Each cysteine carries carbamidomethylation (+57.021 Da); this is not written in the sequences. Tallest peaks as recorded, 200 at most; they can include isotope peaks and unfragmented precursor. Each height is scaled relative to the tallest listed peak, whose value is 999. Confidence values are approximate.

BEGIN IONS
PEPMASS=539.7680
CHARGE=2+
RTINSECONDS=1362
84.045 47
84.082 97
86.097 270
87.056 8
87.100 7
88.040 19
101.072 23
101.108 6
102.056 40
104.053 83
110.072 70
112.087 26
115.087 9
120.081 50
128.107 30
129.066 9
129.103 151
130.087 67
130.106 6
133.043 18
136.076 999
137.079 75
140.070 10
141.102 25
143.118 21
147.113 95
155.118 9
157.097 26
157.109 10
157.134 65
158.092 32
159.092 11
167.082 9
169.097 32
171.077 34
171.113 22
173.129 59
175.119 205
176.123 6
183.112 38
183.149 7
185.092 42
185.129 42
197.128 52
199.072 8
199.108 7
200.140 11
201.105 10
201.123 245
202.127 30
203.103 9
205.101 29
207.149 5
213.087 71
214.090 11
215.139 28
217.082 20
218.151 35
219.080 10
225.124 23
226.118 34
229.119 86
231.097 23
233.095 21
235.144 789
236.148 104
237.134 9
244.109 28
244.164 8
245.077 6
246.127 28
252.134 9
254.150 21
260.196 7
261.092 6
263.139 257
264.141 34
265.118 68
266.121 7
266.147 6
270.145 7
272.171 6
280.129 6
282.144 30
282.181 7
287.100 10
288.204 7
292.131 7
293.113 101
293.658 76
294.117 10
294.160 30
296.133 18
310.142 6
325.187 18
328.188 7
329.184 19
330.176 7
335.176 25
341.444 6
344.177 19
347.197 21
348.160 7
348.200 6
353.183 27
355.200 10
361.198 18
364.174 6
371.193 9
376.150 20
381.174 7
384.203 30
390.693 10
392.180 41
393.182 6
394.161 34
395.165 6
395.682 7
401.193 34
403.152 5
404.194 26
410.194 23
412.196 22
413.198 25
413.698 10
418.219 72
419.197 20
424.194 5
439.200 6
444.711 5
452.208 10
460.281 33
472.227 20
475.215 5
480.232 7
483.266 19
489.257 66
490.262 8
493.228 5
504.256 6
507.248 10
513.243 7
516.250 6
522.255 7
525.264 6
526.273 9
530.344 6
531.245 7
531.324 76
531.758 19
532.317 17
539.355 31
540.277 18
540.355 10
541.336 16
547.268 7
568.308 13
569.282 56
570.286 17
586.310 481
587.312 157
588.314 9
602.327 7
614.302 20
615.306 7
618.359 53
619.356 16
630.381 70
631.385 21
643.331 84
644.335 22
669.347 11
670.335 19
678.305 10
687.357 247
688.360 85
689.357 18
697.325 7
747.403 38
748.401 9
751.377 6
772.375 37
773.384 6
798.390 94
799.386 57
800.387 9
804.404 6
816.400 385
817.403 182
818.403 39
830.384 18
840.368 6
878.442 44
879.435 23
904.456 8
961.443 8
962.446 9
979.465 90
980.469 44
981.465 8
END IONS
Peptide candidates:
- VYETPAGWR, 99%
Modified residues: none
Theoretical neutral mass: 1077.5243 Da
Mass error: -2.7 ppm
Share of listed intensity explained: 63%
Measured neutral mass: 1077.521 Da
Ion assignments: [(136.076, "Imm-Y"), (235.144, "a2"), (586.310, "y5"), (816.400, "y7"), (263.139, "b2"), (687.357, "y6"), (175.119, "y1"), (817.403, "y7+i"), (587.312, "y5+i"), (236.148, "a2+i"), (293.113, "internal-YE"), (798.390, "y7-H2O"), (979.465, "y8"), (688.360, "y6+i"), (293.658, "y5²⁺"), (137.079, "Imm-Y+i"), (418.219, "y3"), (213.087, "internal-ET-H2O"), (265.118, "internal-YE-CO"), (489.257, "y4"), (799.386, "y7-H2O+i"), (569.282, "y5-NH3"), (84.045, "Imm-E-H2O"), (980.469, "y8+i"), (392.180, "b3"), (102.056, "Imm-E"), (818.403, "y7+2i"), (264.141, "b2+i"), (226.118, "internal-PAG"), (401.193, "y3-NH3"), (394.161, "internal-YET"), (158.092, "y1-NH3"), (169.097, "internal-PA"), (294.160, "y5²⁺+i"), (244.109, "internal-GW"), (112.087, "Imm-R-NH3"), (141.102, "internal-PA-CO"), (335.176, "y6-H2O²⁺"), (101.072, "internal-AG-CO"), (231.097, "internal-ET"), (171.113, "internal-TP-CO"), (412.196, "internal-PAGW"), (376.150, "internal-YET-H2O"), (472.227, "y4-NH3"), (670.335, "y6-NH3"), (689.357, "y6+2i"), (361.198, "y2"), (570.286, "y5-NH3+i"), (214.090, "internal-ET-H2O+i"), (159.092, "Imm-W"), (669.347, "y6-H2O"), (294.117, "internal-YE+i"), (157.109, "y1-H2O"), (588.314, "y5+2i"), (962.446, "y8-H2O+i"), (203.103, "internal-ET-CO"), (800.387, "y7-H2O+2i"), (129.066, "internal-AG"), (252.134, "internal-TPA-H2O"), (961.443, "y8-H2O"), (981.465, "y8+2i"), (490.262, "y4+i"), (270.145, "internal-TPA"), (199.108, "internal-TP"), (266.121, "internal-YE-CO+i"), (393.182, "b3+i"), (176.123, "y1+i"), (395.165, "internal-YET+i"), (493.228, "b4"), (475.215, "b4-H2O")]

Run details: This sample is of Homo sapiens origin. Sample details: material: lung tissue; clinical group: adjacent non-tumor lung; method: label-free LC-MS/MS, Q Exactive, basic reversed-phase fractionation; fraction: bRPLC fraction 01. MS/MS fragmentation: HCD.